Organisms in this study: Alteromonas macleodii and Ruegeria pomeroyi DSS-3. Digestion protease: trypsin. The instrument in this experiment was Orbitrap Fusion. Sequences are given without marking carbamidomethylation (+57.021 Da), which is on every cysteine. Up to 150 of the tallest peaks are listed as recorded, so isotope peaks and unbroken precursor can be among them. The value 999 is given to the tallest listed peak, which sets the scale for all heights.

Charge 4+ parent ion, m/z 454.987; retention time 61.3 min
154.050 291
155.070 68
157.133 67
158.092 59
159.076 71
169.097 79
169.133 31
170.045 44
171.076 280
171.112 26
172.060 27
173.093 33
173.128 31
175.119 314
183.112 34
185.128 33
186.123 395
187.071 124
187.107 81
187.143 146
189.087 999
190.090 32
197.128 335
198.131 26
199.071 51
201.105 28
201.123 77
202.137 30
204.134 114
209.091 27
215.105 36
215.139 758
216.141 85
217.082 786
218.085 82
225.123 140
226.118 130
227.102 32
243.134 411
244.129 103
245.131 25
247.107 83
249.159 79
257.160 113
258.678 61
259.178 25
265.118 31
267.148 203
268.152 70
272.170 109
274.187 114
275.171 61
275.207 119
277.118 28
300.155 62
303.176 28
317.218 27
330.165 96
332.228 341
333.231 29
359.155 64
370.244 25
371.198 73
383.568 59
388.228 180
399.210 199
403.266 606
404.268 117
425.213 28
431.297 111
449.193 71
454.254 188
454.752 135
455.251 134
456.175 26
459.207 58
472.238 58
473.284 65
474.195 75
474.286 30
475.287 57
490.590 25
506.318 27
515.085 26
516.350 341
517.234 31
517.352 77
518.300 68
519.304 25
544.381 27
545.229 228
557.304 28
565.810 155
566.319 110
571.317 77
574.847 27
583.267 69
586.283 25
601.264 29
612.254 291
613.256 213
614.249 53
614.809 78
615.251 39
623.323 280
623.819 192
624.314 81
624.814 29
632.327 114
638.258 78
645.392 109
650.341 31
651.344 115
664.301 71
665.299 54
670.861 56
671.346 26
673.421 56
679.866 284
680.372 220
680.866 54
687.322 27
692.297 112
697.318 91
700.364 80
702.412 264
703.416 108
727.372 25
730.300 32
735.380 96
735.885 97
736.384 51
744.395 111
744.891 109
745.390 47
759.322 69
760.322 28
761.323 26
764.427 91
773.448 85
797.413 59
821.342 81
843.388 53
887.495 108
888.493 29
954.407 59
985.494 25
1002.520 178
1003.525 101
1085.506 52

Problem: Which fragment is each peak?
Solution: internal LA-CO (157.133) | internal GE-CO (159.076) | internal LA (185.128) | internal GK (186.123) | internal GE (187.071) | a2 (189.087) | a2 M+1 (190.090) | b2-H2O (199.071) | y4 2+ (202.137) | internal EL-CO (215.139) | internal EL-CO M+1 (216.141) | b2 (217.082) | b2 M+1 (218.085) | internal EL-H2O (225.123) | internal EL (243.134) | internal DK (244.129) | internal DK M+1 (245.131) | internal AGK (257.160) | y5 2+ (258.678) | y5 2+ M+1 (259.178) | y2 (275.207) | internal GEL (300.155) | b3 (330.165) | y3 (332.228) | y3 M+1 (333.231) | internal DKD (359.155) | internal LAGK (370.244) | y4 (403.266) | y4 M+1 (404.268) | b4 (459.207) | internal IDKD (472.238) | y5 (516.350) | y5 M+1 (517.352) | y11 2+ (565.810) | y12-NH3 2+ (614.809) | y12 2+ (623.323) | y12 2+ M+1 (623.819) | y6 (645.392) | y13-H2O 2+ (670.861) | y13-NH3 2+ (671.346) | y13 2+ (679.866) | y13 2+ M+1 (680.372) | b6 (687.322) | y7 (702.412) | y7 M+1 (703.416) | y14-H2O 2+ (735.380) | y14-H2O 2+ M+1 (735.885) | y14-H2O 2+ M+2 (736.384) | y14 2+ (744.395) | y14 2+ M+1 (744.891) | y14 2+ M+2 (745.390) | y8 (773.448) | y9 (887.495) | y9 M+1 (888.493) | y10-NH3 (985.494) | y10 (1002.520) | y10 M+1 (1003.525)

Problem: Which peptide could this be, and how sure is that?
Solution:
* SELEIDKDNAGELAGKK (very high)

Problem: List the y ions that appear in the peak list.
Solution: y2, y3, y4, y5, y6, y7, y8, y9, y10, y11, y12, y13 and y14.

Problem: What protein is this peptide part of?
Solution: Taurine ABC transporter, periplasmic taurine-binding protein (tauA, Q5LVM6, Ruegeria pomeroyi), residues 121 to 137.